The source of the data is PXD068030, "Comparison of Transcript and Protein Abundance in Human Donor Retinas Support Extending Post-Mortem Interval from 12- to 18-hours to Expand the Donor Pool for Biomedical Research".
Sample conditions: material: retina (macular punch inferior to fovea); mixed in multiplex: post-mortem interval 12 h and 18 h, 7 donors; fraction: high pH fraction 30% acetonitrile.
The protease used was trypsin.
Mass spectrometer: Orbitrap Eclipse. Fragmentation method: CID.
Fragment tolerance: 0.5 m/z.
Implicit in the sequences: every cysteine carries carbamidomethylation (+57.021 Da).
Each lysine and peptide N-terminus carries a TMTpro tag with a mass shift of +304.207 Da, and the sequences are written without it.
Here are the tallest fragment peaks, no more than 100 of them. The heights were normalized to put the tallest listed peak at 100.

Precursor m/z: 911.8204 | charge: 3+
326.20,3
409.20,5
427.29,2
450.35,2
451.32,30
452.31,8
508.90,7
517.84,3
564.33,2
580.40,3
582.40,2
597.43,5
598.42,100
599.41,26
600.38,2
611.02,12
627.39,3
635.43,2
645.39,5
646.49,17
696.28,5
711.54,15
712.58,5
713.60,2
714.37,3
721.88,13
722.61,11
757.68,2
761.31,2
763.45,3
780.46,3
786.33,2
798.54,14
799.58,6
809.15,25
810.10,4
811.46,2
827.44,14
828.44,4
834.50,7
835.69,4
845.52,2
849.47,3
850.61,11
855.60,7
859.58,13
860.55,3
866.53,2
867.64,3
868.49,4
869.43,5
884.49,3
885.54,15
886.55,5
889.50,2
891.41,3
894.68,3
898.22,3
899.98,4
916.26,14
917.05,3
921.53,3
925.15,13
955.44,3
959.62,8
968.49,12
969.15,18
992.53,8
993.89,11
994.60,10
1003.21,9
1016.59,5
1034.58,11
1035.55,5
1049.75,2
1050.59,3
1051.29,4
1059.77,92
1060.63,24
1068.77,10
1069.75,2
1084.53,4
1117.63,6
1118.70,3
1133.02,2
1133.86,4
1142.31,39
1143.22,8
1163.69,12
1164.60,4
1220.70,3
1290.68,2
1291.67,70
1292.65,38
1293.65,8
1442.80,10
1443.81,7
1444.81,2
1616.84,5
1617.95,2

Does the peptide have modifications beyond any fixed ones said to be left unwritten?
No, none to report.

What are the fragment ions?
451.32: y1
452.31: y1 isotope
564.33: b2
580.40: y2-H2O
598.42: y2
599.41: y2 isotope
611.02: b9^2+
635.43: b3
646.49: b10^2+
711.54: y3
712.58: y3 isotope
721.88: y10^2+
757.68: y11^2+
763.45: b4
798.54: y4
799.58: y4 isotope
809.15: b13^2+
834.50: b5
835.69: b5 isotope
850.61: y13^2+ or b14-H2O^2+
859.58: b14^2+
867.64: y5-H2O
868.49: y5-NH3
885.54: y5
886.55: y5 isotope
916.26: b15-H2O^2+
921.53: b6
925.15: b15^2+
959.62: b16-H2O^2+
968.49: b16^2+
1003.21: b17-H2O^2+
1034.58: b7
1035.55: b7 isotope
1059.77: b18-H2O^2+
1068.77: b18^2+
1117.63: y7
1118.70: y7 isotope
1142.31: b19^2+
1163.69: b8
1164.60: b8 isotope
1220.70: b9
1291.67: b10
1292.65: b10 isotope
1442.80: y10
1443.81: y10 isotope
1616.84: b13
1617.95: b13 isotope

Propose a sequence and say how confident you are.
MQAQASIEGAPEVTMSSLFK
P(correct): 99%